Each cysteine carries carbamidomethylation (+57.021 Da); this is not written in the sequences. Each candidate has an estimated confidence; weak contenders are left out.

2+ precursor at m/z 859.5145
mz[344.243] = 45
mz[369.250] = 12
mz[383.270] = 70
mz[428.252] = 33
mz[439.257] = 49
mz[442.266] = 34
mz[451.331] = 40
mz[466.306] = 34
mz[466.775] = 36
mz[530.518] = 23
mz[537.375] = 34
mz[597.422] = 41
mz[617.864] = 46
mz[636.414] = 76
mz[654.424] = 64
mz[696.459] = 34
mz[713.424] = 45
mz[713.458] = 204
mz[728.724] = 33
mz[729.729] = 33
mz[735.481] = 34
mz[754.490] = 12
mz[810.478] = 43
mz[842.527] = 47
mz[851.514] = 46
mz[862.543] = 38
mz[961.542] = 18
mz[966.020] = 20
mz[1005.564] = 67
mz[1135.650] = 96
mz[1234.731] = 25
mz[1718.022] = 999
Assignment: VILGTVAVHDPELVKK 90%
Formula: C79H136N20O22
Calculated mass: 1717.0138 Da
Mass error: +0.4 ppm
Bonds covered: 5 of 15
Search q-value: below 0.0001
Protein match: 1-(5-phosphoribosyl)-5-[(5-phosphoribosylamino)methylideneamino] imidazole-4-carboxamide isomerase (hisA, Q9A230)
Residues: 100-115
Organism: Caulobacter vibrioides
Observed mass: 1717.014 Da
Order taken from the database: V1-G4, V8-D10, P11-K16
Peak assignments: b4 = 383.27; internal PELV = 439.26; b5-H2O = 466.31; y11^2+ = 617.86; b7-H2O = 636.41; b7 = 654.42; y6 = 713.46; b8-H2O = 735.48; y7-H2O = 810.48; b10 = 1005.56; y10 = 1135.65; y11 = 1234.73; parent = 1718.02

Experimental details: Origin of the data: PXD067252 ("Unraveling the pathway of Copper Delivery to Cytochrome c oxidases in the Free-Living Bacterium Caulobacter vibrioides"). The analysed material came from Caulobacter vibrioides NA1000. Experimental condition: strain: NA1000; material: whole cells. The digestion used trypsin. Spectra from timsTOF Pro.